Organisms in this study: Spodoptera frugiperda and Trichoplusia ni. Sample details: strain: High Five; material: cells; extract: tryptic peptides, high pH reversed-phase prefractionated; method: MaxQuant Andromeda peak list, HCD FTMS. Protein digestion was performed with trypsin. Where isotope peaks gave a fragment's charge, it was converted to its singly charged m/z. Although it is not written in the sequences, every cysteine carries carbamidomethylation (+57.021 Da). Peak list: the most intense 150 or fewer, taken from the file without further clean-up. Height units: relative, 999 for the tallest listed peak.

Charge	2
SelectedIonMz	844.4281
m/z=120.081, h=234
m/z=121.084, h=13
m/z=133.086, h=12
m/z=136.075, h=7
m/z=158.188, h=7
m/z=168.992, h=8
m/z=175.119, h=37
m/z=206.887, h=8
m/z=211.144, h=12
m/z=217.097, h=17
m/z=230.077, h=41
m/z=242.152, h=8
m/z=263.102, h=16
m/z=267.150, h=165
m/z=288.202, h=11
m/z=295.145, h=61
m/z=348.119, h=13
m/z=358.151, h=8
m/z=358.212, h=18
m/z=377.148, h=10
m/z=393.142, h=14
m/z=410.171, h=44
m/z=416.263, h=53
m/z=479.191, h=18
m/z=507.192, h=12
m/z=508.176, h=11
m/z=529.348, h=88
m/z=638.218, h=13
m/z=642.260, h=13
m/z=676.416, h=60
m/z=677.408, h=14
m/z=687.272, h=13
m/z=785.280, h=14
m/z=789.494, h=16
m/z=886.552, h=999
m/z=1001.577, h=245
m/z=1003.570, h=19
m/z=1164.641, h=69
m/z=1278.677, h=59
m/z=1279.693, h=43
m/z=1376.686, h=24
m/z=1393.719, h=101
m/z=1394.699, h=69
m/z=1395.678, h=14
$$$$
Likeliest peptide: FFDNYDPLFLQLR, probability 99%
Mods: none | Chemical formula: C82H114N18O21 | Calculated monoisotopic mass: 1686.8406 Da | Mass error: +0.6 ppm | Intensity explained: 89% | Backbone bonds with an ion: 11 of 12 | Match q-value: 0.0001 | Protein match: Maternal protein tudor-like isoform X1 (LOC113498000, A0A7E5VZE7) | Position in protein: 113-125 | Measured neutral mass: 1686.842 Da
Peak annotations: 175.119 = y1+, 288.202 = y2+, 416.263 = y3+, 529.348 = y4+, 676.416 = y5+, 789.494 = y6+, 886.552 = y7+, 1001.577 = y8+, 1164.641 = y9+, 1278.677 = y10+, 1393.719 = y11+, 295.145 = b2+, 410.171 = b3+, 687.272 = b5+, 1376.686 = y11-NH3+, 507.192 = b4-NH3+, 785.280 = b6-NH3+, 267.150 = a2+, 211.144 = internal PL, 230.077 = internal DN, 242.152 = internal LQ, 263.102 = internal FD, 358.212 = internal PLF, 377.148 = internal FDN, 393.142 = internal DNY, 120.081 = F immonium, 136.075 = Y immonium, 121.084 = F immonium isotope